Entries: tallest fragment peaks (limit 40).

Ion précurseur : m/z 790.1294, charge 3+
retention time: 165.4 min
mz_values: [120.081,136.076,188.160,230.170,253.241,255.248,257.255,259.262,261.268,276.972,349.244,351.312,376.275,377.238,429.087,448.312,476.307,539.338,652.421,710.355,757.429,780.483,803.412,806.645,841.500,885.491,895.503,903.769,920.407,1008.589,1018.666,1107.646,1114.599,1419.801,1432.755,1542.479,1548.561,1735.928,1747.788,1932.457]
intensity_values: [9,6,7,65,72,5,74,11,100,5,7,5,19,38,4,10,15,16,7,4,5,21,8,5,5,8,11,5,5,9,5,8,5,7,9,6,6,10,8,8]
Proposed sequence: (tmt)-FVPDDK(tmt)TVLDQLYK(tmt) (99%)
PTMs: a TMT 6/10/11-plex tag on the N-terminus, a TMT 6/10/11-plex tag on K6 and a TMT 6/10/11-plex tag on K14 | Formula: C102[13C]12H181N20[15N]3O30 | Theoretical neutral mass: 2367.3658 Da | Bond coverage: 9 of 13 | Protein: Methylosome subunit pICln (MGAL_10B063335, A0A8B6CEW7) | Protein positions: 116-129 | Species: Mytilus galloprovincialis | Measured neutral mass: 2367.366 Da | Order not fixed by the main ion series: P3-D5, K6-V8
Explained peaks:
120.081 immonium F
136.076 immonium Y
230.170 tag ion
349.244 a1
376.275 y1
377.238 b1
448.312 a2
476.307 b2
539.338 y2
652.421 y3
780.483 y4
803.412 b5
885.491 int(PDDK(tmt)TV)
895.503 y5
1008.589 y6

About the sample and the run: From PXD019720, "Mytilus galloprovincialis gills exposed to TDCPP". Origin (species): Mytilus galloprovincialis. The sample: run type: fraction series; material: gills; mixed conditions: control, solvent control (acetone) and TDCPP 10 µg/L at 7 and 28 days; extract: high pH reversed-phase peptide fraction; fraction: fraction 6. Digestion was done with trypsin. Spectra were acquired on LTQ Orbitrap Elite.